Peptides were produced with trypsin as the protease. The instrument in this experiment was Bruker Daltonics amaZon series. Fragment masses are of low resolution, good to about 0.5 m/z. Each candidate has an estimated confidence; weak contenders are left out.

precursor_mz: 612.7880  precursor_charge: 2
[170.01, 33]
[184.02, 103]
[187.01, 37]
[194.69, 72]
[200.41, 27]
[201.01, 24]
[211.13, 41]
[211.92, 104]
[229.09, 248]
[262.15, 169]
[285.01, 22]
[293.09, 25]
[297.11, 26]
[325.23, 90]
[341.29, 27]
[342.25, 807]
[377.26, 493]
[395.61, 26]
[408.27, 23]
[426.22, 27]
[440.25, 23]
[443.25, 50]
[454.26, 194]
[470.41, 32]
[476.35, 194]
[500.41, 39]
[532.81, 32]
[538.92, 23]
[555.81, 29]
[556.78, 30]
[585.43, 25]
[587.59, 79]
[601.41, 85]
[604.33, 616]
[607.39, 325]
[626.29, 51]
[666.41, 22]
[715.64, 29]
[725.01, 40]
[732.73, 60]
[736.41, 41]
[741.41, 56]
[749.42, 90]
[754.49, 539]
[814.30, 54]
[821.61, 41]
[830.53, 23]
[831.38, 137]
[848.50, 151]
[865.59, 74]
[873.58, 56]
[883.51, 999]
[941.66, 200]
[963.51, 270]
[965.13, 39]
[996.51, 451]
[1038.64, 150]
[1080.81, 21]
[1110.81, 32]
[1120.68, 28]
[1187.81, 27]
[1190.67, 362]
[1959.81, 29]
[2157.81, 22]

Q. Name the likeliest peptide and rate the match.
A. NNIEFMVDDK (almost certain, 99%)

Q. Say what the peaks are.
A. 883.51 -> y7, 342.25 -> b3, 754.49 -> y6, 377.26 -> y3, 996.51 -> y8, 607.39 -> y5, 963.51 -> b8, 229.09 -> b2, 454.26 -> b4-NH3, 476.35 -> y4, 262.15 -> y2, 848.50 -> b7, 831.38 -> b7-NH3, 325.23 -> b3-NH3, 749.42 -> b6, 601.41 -> b5-NH3, 865.59 -> y7-H2O, 443.25 -> a4, 211.13 -> b2-H2O, 736.41 -> y6-H2O, 555.81 -> y9²⁺, 830.53 -> b7-H2O

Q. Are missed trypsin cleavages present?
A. It has none.

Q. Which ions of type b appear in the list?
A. b2, b3, b6, b7 and b8.

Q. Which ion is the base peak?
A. m/z 883.51 corresponds to y7, i.e. the last 7 residues (EFMVDDK), charge 1+.